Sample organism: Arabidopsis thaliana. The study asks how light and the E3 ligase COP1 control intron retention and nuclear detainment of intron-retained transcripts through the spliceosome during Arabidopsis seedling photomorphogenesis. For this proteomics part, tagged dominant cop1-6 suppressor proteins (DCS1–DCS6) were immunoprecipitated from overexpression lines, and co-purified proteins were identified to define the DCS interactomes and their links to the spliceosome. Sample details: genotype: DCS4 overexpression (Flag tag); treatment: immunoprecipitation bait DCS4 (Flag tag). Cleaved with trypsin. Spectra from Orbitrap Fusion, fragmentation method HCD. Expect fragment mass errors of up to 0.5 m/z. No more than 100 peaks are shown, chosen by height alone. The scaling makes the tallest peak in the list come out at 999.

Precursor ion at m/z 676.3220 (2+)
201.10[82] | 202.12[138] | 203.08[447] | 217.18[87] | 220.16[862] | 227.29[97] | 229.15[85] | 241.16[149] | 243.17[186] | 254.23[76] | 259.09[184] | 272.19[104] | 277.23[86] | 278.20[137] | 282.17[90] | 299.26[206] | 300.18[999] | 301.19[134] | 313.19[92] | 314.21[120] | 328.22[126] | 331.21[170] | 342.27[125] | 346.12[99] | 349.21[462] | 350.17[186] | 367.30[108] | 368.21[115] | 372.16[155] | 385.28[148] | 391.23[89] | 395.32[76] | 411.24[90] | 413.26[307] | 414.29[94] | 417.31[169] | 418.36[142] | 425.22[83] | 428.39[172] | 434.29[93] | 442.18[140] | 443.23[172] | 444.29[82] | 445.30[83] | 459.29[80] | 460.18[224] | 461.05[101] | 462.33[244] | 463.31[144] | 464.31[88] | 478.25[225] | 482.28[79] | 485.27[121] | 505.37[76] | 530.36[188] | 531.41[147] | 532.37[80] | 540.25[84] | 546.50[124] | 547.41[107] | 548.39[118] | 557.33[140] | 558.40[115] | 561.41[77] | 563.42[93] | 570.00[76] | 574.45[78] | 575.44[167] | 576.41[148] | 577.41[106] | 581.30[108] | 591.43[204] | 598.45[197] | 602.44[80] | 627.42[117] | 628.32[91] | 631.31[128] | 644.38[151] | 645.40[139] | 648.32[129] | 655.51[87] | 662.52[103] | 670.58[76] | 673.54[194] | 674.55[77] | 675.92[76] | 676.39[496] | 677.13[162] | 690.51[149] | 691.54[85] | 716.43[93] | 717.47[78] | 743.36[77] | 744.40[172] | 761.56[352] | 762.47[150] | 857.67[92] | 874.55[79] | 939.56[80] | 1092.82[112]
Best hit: ADLLYNAIEESN 0.99
Chemical formula: C58H90N14O23
Theoretical neutral mass: 1350.6303 Da
Bond coverage: 7 of 11
Identified fragments: y2-H2O at 202.12, y2-NH3 at 203.08, y2 at 220.16, a3 at 272.19, b3-H2O at 282.17, b3 at 300.18, y3-H2O at 331.21, y3 at 349.21, a4 at 385.28, b4-H2O at 395.32, b4 at 413.26, b4+i at 414.29, y4-H2O at 460.18, y4 at 478.25, a5 at 548.39, b5 at 576.41, y5 at 591.43, y6-H2O at 644.38, b7-H2O at 743.36, b7-NH3 at 744.40, b7 at 761.56, b7+i at 762.47, b8 at 874.55, y8 at 939.56